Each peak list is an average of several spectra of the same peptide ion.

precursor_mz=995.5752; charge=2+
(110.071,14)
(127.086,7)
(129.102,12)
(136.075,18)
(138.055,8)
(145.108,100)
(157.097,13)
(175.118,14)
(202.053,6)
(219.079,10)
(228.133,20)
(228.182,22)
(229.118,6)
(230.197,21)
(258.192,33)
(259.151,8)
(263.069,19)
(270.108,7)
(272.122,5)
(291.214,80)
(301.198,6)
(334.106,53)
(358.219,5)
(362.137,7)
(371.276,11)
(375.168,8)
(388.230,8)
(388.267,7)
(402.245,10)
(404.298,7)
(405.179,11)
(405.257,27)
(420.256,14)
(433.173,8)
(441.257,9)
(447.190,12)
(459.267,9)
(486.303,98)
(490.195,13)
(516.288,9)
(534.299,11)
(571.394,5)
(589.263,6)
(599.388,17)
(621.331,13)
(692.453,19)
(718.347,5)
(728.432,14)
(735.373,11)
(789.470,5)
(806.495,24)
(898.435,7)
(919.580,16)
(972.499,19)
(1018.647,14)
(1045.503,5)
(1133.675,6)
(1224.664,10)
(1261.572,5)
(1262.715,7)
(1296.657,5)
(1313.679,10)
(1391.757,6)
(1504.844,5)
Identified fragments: 291.21: y1, 420.26: y2, 692.45: y3, 806.50: y4, 919.58: y5, 1018.65: y6, 1133.68: y7, 1262.72: y8, 1391.76: y9, 1504.84: y10, 258.19: b1, 371.28: b2, 486.30: b3, 599.39: b4, 728.43: b5, 972.50: b7, 402.25: y2-H2O, 789.47: y4-NH3, 230.20: a1, 571.39: a4, 228.13: internal LN, 229.12: internal LD, 516.29: internal NK(+144.10)E, 145.11: intact tag
Match: (+144.10)-ILDLEEDVLNK(+144.10)EK(+144.10)
Est. probability: 0.99
Modifications: an iTRAQ 4-plex tag on the N-terminus, an iTRAQ 4-plex tag on K11 and an iTRAQ 4-plex tag on K13
Formula: C80[13C]9H152N19[15N]3O28
Matched intensity: 56%
Order not fixed by the main ion series: none

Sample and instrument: The sample material stems from Plasmodium falciparum. The technique used to fragment the peptides was HCD.